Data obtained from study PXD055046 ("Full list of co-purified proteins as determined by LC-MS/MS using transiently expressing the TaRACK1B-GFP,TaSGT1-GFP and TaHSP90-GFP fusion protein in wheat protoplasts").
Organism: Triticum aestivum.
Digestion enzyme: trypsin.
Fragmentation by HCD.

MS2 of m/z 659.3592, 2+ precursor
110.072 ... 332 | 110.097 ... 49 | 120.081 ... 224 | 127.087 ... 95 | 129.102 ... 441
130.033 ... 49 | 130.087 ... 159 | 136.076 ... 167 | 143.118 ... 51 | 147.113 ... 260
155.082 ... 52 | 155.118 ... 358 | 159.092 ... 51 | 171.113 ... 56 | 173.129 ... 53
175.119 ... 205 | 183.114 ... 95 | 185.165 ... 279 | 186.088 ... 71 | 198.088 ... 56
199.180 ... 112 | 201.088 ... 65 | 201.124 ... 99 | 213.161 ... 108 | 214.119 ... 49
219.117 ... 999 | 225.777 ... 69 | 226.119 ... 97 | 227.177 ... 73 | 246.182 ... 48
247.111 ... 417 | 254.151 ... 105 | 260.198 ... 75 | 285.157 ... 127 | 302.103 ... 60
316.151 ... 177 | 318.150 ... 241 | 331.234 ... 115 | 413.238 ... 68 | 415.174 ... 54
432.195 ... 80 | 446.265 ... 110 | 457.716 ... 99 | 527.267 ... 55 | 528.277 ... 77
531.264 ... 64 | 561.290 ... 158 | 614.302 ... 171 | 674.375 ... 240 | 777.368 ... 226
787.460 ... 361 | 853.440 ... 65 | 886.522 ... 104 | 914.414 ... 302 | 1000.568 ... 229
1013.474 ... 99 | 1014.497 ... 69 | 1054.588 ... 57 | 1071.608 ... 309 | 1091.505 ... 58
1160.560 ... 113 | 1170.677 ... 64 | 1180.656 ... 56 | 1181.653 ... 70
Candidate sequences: {"M(ox)VANVLLDDALK": 0.99}
Elemental formula: C57H100N14O19S | Theoretical neutral mass: 1316.7010 Da | Intensity explained: 59% | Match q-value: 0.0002 | Precursor neutral mass: 1316.704 Da
Peak annotations: [(147.113, "y1"), (260.198, "y2"), (331.234, "y3"), (446.265, "y4"), (561.290, "y5"), (674.375, "y6"), (787.460, "y7"), (886.522, "y8"), (1000.568, "y9"), (1071.608, "y10"), (1170.677, "y11"), (247.111, "b2"), (318.150, "b3"), (432.195, "b4"), (531.264, "b5"), (129.102, "y1-H2O"), (130.087, "y1-NH3"), (1054.588, "y10-NH3"), (183.114, "b2-CH4SO"), (254.151, "b3-CH4SO"), (219.117, "a2"), (143.118, "internal-VA-CO"), (171.113, "internal-VA"), (185.165, "internal-VL-CO"), (186.088, "internal-AN"), (199.180, "internal-LL-CO"), (213.161, "internal-VL"), (214.119, "internal-NV"), (227.177, "internal-LL"), (285.157, "internal-VAN")]